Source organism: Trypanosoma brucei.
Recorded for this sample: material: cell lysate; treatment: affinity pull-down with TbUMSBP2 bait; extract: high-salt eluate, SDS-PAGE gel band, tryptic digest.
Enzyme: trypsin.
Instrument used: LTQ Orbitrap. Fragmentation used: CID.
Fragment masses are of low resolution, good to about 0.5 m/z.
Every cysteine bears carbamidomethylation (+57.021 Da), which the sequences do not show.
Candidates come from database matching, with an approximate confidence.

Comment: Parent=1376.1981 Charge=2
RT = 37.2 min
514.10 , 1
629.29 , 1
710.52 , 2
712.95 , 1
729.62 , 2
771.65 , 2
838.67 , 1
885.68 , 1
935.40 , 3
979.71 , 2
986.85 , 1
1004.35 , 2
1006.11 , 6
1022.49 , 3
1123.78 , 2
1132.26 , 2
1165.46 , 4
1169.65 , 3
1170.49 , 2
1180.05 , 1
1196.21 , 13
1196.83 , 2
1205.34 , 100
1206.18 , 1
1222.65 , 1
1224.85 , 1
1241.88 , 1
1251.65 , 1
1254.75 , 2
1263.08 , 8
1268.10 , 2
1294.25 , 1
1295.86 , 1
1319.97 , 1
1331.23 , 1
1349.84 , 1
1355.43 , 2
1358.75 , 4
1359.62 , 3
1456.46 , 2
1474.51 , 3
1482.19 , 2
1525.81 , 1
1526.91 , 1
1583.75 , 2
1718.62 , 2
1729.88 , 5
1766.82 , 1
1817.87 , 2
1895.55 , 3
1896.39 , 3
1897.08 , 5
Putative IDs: {"NLDPSVDDEKLKEVFSPFGEVTSAK": "near certain, 99%"}
Modifications: none
Molecular formula: C122H191N29O43
Share of listed intensity explained: 68%
Cleavages seen: 6 of 24
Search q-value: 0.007
Protein: Polyadenylate-binding protein (Tb09.211.2150, Q38DU2)
Species: Trypanosoma brucei
Order not shown by the fragments: N1-L2, P4-D7, D8-V14, P17-K25
Peaks accounted for: 1205.34 y22^2, 1196.21 y22-H2O^2, 1263.08 y23^2, 1006.11 y18^2, 1897.08 b17-NH3, 1729.88 b15, 1022.49 y10, 935.40 y9, 1169.65 y11, 1170.49 y11+i, 1004.35 y10-H2O